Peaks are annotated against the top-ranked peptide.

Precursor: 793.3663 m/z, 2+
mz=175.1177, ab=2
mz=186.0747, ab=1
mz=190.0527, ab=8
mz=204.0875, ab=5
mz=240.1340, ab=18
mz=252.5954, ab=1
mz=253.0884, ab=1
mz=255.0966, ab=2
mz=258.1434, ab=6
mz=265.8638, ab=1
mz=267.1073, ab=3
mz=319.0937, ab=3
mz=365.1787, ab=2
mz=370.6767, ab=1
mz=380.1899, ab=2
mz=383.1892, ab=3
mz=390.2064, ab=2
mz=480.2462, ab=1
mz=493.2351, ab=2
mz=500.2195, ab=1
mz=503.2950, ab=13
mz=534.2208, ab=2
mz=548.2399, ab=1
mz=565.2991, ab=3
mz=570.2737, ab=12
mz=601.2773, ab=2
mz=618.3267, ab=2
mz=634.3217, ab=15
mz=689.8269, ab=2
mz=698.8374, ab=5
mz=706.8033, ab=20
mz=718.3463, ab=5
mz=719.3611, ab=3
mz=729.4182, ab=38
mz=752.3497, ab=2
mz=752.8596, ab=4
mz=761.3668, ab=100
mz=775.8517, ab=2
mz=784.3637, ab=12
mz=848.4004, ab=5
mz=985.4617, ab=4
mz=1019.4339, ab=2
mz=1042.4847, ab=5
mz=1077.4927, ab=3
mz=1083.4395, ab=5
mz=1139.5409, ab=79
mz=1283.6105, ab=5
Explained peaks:
ion	m/z
y(1) +R	175.1177
y(4) +AGS	390.2064
y(5) +I	503.2950
y(6) +D	618.3267
y(7) +T	719.3611
y(8) +E	848.4004
y(9) +H	985.4617
y(9)^2	493.2351
y(10) +G	1042.4847
y(11) +P	1139.5409
y(11)^2	570.2737
y(12)^2 +K	634.3217
y(13)^2 +E	698.8374
b(1) +[Acetyl]-M[Oxidation]	190.0527
b(2) +E	319.0937
b(9)	1083.4395
y(13)-H2O^2	689.8269
b(2)-CH4SO	255.0966
b(3)-CH4SO	383.1892
b(9)-CH4SO	1019.4339
parent-CH4SO^2	761.3668
parent-H2O^2	784.3637
internal-EK-H2O	240.1340
internal-EK	258.1434
internal-HE	267.1073
Putative peptide: [Acetyl]-M[Oxidation]EKPGHETDIAGSR
Assignment confidence: secure
PTMs: acetylation on the N-terminus and oxidation on M1
Error: -1.4 ppm
Cleavages seen: 11 of 13
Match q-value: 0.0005

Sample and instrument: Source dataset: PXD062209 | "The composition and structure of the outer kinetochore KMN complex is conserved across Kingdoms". The sample analysed here came from Arabidopsis thaliana. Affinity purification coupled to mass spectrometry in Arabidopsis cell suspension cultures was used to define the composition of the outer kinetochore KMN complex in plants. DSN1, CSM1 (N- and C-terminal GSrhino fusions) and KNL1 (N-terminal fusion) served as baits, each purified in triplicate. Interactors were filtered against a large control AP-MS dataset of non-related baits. Sample details: material: cell suspension culture; extract: GSrhino affinity purification, on-bead digest. Proteins were cut into peptides with trypsin. The peptides were measured on Q Exactive.